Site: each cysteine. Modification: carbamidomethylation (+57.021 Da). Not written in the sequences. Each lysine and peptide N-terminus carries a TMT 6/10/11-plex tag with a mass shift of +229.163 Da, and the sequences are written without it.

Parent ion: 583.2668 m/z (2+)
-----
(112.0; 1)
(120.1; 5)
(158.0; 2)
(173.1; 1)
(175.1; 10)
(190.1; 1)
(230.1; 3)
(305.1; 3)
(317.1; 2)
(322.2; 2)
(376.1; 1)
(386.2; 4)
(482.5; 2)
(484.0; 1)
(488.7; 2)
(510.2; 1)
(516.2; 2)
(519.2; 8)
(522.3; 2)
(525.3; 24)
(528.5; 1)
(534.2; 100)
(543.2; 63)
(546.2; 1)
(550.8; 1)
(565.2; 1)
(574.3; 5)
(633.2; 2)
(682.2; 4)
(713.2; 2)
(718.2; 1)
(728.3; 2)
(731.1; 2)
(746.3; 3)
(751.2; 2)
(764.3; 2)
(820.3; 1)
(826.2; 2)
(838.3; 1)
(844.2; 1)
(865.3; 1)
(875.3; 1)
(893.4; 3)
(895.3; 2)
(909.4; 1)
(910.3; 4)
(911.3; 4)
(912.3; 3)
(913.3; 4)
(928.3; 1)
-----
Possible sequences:
* SS[Phospho]CSLFR, 85%
* S[Phospho]SCSLFR, 10%
These differ only in where the modification sits.
Modifications: phosphorylation on S2; Chemical formula: C43[13C]4H78N12[15N]O17PS; Monoisotopic mass: 1164.5202 Da; Error: -0.9 ppm; Cleavages seen: 2 of 6; Protein: Exocyst complex component 3-like protein 4 (EXOC3L4, Q17RC7); Protein positions: 79-85; Neutral mass: 1164.519 Da
Peak assignments for the first candidate: 175.1: y1, 682.2: y5, 158.0: y1-NH3, 305.1: y2-NH3, 386.2: b2-H3PO4, 546.2: b3-H3PO4, 633.2: b4-H3PO4, 746.3: b5-H3PO4, 826.2: b5-H2O, 893.4: b6-H3PO4, 534.2: precursor-H3PO4++, 574.3: precursor-H2O++, 120.1: imm F

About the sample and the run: Sample organism: Homo sapiens. Sample details: material: liver biopsy; clinical group: chronic hepatitis C virus infection; treatment: before and after direct-acting antiviral therapy mixed in TMT plex. Instrument: Orbitrap Fusion. Fragments were measured at unit resolution, so match them within 0.5 m/z.